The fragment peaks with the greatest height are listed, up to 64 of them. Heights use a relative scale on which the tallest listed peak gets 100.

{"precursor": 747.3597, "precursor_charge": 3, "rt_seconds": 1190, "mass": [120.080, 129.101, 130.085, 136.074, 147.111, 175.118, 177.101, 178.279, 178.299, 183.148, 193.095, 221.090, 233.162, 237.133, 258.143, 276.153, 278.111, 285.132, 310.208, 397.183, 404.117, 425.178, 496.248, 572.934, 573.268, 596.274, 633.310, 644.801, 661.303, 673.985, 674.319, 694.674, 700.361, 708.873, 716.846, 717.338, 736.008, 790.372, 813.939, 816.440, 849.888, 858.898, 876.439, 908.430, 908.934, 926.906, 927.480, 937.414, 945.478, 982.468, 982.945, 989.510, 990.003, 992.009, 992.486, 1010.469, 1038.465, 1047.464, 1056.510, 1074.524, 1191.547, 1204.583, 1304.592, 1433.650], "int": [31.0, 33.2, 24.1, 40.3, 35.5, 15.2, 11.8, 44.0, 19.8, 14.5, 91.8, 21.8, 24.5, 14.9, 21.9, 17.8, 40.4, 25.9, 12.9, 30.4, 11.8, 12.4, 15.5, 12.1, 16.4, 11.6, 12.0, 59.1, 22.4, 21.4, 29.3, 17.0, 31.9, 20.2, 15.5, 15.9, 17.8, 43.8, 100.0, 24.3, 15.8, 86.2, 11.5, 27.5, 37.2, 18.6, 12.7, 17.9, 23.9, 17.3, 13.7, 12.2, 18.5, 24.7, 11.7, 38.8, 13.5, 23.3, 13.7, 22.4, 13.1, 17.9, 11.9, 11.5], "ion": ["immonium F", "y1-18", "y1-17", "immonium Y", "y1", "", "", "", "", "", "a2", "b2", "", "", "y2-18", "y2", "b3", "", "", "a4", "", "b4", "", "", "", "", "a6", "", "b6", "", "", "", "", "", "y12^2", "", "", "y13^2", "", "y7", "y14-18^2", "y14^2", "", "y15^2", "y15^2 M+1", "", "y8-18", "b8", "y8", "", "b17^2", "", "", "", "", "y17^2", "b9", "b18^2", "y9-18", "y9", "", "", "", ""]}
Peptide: GYGFVHFETQEEAERAIEK [near certain, 99%]
Modifications: none; Chemical formula: C100H146N26O33; Error: +1.2 ppm; Cleavages seen: 13 of 18; Source protein: Polyadenylate-binding protein (Pabpc6, Q9D4E6); Location: 139-157

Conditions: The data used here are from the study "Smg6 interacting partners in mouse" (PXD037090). Taxon: Mus musculus. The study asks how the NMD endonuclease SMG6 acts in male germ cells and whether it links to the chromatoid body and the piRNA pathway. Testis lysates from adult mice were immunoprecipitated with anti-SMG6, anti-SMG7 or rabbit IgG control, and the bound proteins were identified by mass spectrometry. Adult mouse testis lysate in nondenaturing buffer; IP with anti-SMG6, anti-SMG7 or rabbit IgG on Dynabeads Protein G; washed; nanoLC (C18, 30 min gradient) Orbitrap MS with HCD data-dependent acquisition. Conditions of this sample: material: chromatoid body from testis; genotype: Smg6 germ-cell conditional knockout (Ngn3-Cre); extract: DDX4 immunoprecipitation (chromatoid body isolation). Proteins were digested with trypsin. MS/MS on LTQ Orbitrap Elite, fragmentation by HCD.